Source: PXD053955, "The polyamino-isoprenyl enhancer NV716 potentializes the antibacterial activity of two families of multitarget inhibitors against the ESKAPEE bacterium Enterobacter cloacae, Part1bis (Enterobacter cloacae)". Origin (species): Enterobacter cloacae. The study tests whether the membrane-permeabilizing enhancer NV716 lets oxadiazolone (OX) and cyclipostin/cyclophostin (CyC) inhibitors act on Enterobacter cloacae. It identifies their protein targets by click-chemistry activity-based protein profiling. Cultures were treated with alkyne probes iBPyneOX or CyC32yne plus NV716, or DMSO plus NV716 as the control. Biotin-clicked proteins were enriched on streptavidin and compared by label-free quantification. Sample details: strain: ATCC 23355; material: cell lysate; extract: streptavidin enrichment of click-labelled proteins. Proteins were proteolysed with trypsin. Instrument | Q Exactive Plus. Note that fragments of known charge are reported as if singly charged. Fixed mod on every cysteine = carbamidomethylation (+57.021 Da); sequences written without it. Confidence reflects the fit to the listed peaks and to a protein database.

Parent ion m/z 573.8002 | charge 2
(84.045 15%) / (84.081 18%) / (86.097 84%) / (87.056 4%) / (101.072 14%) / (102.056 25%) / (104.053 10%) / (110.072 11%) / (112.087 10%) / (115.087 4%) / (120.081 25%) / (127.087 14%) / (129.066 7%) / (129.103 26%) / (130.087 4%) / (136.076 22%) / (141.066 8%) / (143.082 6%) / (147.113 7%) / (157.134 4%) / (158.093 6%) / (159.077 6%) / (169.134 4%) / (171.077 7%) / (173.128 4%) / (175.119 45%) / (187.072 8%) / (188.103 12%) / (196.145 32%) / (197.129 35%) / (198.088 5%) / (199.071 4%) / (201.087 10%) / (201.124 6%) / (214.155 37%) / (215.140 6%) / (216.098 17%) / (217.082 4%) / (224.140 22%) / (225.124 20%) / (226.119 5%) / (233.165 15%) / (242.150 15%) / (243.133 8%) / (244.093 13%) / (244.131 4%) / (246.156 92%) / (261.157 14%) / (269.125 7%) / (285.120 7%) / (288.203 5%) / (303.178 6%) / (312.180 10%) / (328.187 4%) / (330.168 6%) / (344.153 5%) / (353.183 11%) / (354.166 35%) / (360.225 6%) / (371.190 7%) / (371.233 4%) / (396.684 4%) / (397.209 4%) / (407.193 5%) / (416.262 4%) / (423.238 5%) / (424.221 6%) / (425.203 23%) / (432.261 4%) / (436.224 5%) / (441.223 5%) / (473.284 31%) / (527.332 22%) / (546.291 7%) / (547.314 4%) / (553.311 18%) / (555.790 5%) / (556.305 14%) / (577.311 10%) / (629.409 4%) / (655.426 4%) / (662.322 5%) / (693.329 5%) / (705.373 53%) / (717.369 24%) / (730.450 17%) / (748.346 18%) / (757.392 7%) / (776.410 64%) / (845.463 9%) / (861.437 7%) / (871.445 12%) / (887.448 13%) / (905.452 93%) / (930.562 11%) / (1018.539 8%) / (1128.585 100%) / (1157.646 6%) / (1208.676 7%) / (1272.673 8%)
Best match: QLEAMTGLQR [0.99]
PTMs: none
Elemental formula: C47H83N15O16S
Calculated monoisotopic mass: 1145.5863 Da
Precursor error: -0.4 ppm
Bonds covered: 8 of 9
Protein's organism: Enterobacter cloacae
Residues the ladder does not order: M5-T6
Interpreted peaks:
175.119  y1
303.178  y2
416.262  y3
473.284  y4
705.373  y6
776.410  y7
905.452  y8
1018.539  y9
242.150  b2
371.190  b3
158.093  y1-NH3
887.448  y8-H2O
224.140  b2-H2O
225.124  b2-NH3
354.166  b3-NH3
424.221  b4-H2O
425.203  b4-NH3
101.072  a1
214.155  a2
84.045  E-H2O immonium
86.097  L/I immonium
102.056  E immonium
104.053  M immonium
112.087  R-NH3 immonium